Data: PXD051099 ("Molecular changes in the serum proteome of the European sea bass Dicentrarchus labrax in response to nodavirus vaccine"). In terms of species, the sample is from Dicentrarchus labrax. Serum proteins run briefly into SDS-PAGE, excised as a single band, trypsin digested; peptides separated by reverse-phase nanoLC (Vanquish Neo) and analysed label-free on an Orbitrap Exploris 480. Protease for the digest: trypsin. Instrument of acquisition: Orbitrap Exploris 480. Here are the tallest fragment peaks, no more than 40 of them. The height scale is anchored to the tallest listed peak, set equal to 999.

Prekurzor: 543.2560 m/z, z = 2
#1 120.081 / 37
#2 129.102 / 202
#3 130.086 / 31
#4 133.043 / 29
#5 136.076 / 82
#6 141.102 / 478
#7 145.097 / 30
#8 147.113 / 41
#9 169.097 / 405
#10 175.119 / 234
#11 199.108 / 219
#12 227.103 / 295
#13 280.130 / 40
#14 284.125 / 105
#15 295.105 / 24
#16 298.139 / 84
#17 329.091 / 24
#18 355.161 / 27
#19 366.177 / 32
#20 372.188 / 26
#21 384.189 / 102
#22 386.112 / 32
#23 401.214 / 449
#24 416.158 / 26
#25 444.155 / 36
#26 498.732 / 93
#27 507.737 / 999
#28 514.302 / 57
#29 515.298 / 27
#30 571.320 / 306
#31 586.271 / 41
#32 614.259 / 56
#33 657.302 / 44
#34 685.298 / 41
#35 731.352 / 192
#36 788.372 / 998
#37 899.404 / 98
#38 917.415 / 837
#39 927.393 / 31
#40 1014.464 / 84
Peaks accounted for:
133.043	imm C(cam)
141.102	a2+
169.097	b2+
175.119	y1+
199.108	internal-PE-CO
227.103	internal-PE
280.130	b3-H2O+
284.125	internal-PEG
298.139	b3+
355.161	b4+
366.177	y6++
384.189	y3-NH3+
401.214	y3+
444.155	internal-PEGC[+57.0215]
498.732	y9-H2O++
507.737	y9++
514.302	y4+
571.320	y5+
614.259	internal-PEGC[+57.0215]GL
657.302	a7+
685.298	b7+
731.352	y6+
788.372	y7+
899.404	y8-H2O+
917.415	y8+
1014.464	y9+
Candidates:
1. APEGC[+57.0215]GLPER	99%
Modified residues: carbamidomethylation on C5
Chemical formula: C44H72N14O16S
Intensity explained: 91%
Protein match: Uncharacterized protein (LOC127358080, A0A8C4EN34)
Precursor neutral mass: 1084.497 Da